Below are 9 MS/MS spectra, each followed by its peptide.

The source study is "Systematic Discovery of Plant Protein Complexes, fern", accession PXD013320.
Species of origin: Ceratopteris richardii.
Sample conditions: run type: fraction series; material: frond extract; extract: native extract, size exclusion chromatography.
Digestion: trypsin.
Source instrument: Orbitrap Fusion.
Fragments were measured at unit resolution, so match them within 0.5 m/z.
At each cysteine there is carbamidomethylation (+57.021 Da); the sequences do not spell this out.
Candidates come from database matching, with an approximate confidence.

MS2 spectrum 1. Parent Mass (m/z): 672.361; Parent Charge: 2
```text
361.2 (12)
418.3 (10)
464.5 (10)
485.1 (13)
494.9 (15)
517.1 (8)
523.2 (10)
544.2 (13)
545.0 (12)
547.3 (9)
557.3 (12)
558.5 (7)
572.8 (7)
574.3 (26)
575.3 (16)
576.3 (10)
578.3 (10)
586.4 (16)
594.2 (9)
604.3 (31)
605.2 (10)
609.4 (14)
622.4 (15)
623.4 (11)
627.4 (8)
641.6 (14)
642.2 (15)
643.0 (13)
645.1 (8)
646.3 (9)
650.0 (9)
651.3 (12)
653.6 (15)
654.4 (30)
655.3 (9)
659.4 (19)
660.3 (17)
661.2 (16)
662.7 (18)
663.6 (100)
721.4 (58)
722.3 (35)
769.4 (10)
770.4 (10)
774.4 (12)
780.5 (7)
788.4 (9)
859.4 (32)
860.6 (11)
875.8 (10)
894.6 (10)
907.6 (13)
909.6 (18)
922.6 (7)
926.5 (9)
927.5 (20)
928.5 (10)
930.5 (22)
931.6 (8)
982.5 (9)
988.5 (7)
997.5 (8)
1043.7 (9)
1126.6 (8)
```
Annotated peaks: y4+ = 418.3, b5+ = 485.1, y5+ = 547.3, y11++ = 586.4, p-H2O++ = 663.6, b8-NH3+ = 780.5, y7+ = 788.4, y8+ = 859.4, b9-NH3+ = 909.6, b9+ = 926.5, y9+ = 930.5, y9+ iso1 = 931.6, b10+ = 997.5, y10+ = 1043.7, b11+ = 1126.6
Likeliest peptide: ATQLAAQLEAEAK (confident)

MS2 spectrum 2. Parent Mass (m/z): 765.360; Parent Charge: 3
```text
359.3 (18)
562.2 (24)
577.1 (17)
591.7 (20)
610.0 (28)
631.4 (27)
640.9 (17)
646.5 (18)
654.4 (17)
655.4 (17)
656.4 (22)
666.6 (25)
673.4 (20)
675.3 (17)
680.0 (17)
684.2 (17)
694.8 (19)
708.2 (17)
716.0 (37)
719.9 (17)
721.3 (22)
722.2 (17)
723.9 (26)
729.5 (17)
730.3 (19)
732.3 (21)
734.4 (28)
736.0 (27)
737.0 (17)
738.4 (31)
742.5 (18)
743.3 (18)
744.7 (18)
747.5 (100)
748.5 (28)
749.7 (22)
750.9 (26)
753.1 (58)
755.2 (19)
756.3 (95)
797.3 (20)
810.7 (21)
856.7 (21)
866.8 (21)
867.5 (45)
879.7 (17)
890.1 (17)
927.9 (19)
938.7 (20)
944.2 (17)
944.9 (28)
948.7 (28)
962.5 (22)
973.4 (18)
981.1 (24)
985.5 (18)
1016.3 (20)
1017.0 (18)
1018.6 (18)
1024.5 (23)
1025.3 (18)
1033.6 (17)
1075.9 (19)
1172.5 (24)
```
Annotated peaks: b5+ = 562.2, y6+ = 631.4, b6+ = 675.3, y15++ = 810.7, b16++ = 890.1, y9+ = 962.5, y18++ = 981.1, y10+ = 1033.6
Likeliest peptide: DAFEVIQELTDADSEDGNVVK (probable)

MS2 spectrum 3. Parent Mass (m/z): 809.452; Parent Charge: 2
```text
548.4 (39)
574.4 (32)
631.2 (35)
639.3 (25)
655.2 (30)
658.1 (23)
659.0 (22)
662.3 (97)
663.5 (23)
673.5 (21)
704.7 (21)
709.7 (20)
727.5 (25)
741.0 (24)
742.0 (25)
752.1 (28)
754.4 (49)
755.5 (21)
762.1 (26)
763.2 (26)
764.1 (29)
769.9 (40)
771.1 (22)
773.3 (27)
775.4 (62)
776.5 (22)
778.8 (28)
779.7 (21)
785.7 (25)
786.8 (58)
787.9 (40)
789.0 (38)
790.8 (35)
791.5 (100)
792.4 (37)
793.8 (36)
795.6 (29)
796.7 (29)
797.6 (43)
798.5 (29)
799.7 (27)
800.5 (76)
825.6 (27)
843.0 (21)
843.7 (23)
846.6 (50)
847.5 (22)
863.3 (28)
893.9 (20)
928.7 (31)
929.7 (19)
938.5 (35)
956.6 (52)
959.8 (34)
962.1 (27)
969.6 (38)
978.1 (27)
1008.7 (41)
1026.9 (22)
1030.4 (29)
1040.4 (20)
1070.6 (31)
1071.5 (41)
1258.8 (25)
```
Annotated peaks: y4+ = 548.4, y5+ = 662.3, y5+ iso1 = 663.5, y6+ = 775.4, y6+ iso1 = 776.5, p-H2O++ = 800.5, b10-H2O+ = 825.6, b10+ = 843.7, y7+ = 846.6, y7+ iso1 = 847.5, b11+ = 956.6, y8+ = 959.8, b12+ = 1070.6
Likeliest peptide: STVAASAALAINPYLR (probable)

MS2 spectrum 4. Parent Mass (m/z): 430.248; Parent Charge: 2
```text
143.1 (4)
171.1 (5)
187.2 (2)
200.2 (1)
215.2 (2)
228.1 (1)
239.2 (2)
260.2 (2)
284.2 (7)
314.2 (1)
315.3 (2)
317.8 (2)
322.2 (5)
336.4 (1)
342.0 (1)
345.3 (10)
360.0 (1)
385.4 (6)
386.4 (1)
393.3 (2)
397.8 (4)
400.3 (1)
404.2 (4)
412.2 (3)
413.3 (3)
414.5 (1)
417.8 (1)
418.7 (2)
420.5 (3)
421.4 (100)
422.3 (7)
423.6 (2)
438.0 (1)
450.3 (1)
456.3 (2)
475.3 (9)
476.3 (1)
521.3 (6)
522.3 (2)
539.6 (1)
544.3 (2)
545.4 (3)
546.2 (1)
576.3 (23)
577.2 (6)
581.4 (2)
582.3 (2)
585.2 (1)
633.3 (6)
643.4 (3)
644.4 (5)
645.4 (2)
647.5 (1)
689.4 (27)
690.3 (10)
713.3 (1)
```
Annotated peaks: a2+ = 143.1, b2+ = 171.1, b3+ = 284.2, y7++ = 345.3, b4+ = 385.4, b4+ iso1 = 386.4, y4+ = 404.2, p-H2O++ = 421.4, b5+ = 456.3, y5+ = 475.3, y5+ iso1 = 476.3, y6+ = 576.3, y6+ iso1 = 577.2, y7+ = 689.4, y7+ iso1 = 690.3
Likeliest peptide: GLLTAEAGK (confident)

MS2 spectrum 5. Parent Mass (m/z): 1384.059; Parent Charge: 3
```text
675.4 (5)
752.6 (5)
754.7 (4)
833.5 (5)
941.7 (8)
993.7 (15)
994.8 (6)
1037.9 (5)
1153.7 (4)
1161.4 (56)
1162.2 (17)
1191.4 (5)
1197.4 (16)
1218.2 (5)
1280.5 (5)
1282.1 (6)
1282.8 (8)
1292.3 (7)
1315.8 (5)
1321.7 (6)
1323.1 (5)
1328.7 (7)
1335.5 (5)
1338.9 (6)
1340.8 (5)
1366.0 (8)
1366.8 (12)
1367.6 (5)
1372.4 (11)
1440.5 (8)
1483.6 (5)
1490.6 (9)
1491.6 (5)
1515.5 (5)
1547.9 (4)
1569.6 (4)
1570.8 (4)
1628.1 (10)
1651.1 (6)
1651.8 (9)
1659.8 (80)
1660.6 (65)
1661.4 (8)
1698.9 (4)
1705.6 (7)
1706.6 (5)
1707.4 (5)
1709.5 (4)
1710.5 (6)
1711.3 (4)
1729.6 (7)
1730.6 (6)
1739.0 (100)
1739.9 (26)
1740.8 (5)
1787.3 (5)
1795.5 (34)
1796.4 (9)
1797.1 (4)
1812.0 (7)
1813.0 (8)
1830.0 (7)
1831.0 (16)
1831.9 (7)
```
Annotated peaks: b6+ = 675.4, y7+ = 752.6, b8+ = 833.5, y17++ = 941.7, y9+ = 993.7, y9+ iso1 = 994.8, y21++ = 1161.4, y33+++ = 1197.4, y23++ = 1282.1, y24++ = 1338.9, y27++ = 1490.6, y30++ = 1659.8, b16-H2O+ = 1698.9, b17+ = 1830.0
Likeliest peptide: FEEGVIGTPQLTDSIEIPENVQVM[Oxidation]GQTLDLKPLQGPLK (probable)

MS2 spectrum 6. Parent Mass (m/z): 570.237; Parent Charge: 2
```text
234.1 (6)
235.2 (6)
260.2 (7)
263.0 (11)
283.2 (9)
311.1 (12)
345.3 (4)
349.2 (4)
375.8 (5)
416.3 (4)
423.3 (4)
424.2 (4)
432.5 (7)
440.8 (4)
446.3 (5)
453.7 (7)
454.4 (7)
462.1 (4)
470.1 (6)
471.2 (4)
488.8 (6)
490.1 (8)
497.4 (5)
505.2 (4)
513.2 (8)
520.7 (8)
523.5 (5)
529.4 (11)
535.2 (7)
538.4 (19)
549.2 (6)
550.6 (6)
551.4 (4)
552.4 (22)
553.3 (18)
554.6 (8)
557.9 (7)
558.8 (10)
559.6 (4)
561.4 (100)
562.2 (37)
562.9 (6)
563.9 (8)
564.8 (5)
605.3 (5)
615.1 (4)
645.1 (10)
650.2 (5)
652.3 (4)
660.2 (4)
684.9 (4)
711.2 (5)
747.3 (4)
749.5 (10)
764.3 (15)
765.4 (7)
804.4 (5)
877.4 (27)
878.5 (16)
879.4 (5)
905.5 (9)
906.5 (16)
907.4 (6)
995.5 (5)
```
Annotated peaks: y2+ = 234.1, b2+ = 263.0, y3+ = 349.2, b4+ = 490.1, y8++ = 513.2, y4+ = 535.2, p-H2O++ = 561.4, b5+ = 605.3, y5+ = 650.2, y6-NH3+ = 747.3, y6+ = 764.3, y6+ iso1 = 765.4, y7+ = 877.4, y7+ iso1 = 878.5
Likeliest peptide: DM[Oxidation]LNDWDSK (confident)

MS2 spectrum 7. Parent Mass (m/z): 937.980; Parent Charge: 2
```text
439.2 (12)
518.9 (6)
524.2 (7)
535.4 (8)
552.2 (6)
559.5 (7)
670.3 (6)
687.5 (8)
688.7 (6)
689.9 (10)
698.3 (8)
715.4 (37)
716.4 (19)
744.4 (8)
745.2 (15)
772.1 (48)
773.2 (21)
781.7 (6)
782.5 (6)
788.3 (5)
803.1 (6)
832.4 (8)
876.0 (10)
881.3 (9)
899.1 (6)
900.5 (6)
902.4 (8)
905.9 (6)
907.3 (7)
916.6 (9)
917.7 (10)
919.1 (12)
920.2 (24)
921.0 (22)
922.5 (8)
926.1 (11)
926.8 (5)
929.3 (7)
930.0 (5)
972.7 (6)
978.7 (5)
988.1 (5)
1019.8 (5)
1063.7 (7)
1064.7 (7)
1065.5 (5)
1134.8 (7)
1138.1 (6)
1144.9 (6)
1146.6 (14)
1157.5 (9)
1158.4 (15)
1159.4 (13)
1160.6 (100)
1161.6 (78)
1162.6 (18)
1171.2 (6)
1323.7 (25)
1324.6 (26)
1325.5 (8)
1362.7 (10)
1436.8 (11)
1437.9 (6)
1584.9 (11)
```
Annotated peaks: b3+ = 439.2, b4-NH3+ = 535.4, b4+ = 552.2, a5+ = 687.5, b5-NH3+ = 698.3, b5+ = 715.4, b5+ iso1 = 716.4, y8+ = 916.6, y9+ = 1063.7, y10+ = 1160.6, y10+ iso1 = 1161.6, y11+ = 1323.7, y11+ iso1 = 1324.6, y12+ = 1436.8, y12+ iso1 = 1437.9
Likeliest peptide: YQFLYPFGWQEVAVK (probable)

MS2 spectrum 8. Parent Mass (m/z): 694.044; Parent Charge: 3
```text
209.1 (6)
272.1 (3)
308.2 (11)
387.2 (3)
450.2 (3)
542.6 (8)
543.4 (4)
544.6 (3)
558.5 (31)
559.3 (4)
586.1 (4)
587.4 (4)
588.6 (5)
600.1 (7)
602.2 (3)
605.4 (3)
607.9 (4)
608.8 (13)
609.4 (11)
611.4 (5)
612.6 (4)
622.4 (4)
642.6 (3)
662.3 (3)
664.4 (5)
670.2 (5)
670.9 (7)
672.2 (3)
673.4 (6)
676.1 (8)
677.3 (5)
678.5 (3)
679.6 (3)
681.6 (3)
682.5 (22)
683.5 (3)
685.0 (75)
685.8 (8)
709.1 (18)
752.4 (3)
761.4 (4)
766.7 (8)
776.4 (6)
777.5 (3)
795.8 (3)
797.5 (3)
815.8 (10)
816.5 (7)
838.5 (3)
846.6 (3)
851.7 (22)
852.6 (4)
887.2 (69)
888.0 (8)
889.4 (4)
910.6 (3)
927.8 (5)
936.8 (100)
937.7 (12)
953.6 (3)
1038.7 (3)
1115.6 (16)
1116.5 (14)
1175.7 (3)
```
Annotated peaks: b2+ = 209.1, b3+ = 308.2, b5+ = 450.2, y4+ = 611.4, y11++ = 673.4, y12++ = 709.1, y13++ = 766.7, y6+ = 797.5, y14++ = 815.8, y15++ = 851.7, y16++ = 887.2, y7+ = 910.6, y17++ = 936.8, b18++ = 953.6, y8+ = 1038.7, y9+ = 1175.7
Likeliest peptide: AHVAAVDAGIHQLVSHWLR (confident)

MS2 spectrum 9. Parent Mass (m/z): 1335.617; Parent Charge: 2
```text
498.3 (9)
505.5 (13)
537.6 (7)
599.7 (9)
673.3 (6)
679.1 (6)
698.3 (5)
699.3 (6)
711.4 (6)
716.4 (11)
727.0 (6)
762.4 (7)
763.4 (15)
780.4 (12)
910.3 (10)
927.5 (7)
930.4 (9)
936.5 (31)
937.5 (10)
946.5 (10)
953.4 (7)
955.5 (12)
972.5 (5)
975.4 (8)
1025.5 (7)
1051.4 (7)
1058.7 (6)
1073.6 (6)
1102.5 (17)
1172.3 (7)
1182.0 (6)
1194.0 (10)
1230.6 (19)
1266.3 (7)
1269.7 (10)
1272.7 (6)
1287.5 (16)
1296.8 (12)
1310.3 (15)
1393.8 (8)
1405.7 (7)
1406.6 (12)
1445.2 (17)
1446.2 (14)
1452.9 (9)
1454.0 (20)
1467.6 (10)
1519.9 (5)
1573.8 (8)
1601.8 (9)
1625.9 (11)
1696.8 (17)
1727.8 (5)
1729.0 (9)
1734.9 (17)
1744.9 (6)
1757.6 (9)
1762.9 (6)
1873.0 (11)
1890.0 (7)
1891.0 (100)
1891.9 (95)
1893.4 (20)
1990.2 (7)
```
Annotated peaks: y9+ = 711.4, b8-H2O+ = 762.4, b8-NH3+ = 763.4, b8+ = 780.4, y12+ = 936.5, y12+ iso1 = 937.5, a10+ = 946.5, b12+ = 1102.5, b15+ = 1393.8, y17+ = 1405.7, b17-H2O+ = 1601.8, y20+ = 1696.8, b18+ = 1734.9, y22-H2O+ = 1873.0, y22+ = 1891.0, y22+ iso1 = 1891.9
Likeliest peptide: M[Oxidation]YQGGAGVPPGAYGAPEDGPAPGAGGAGPK (probable)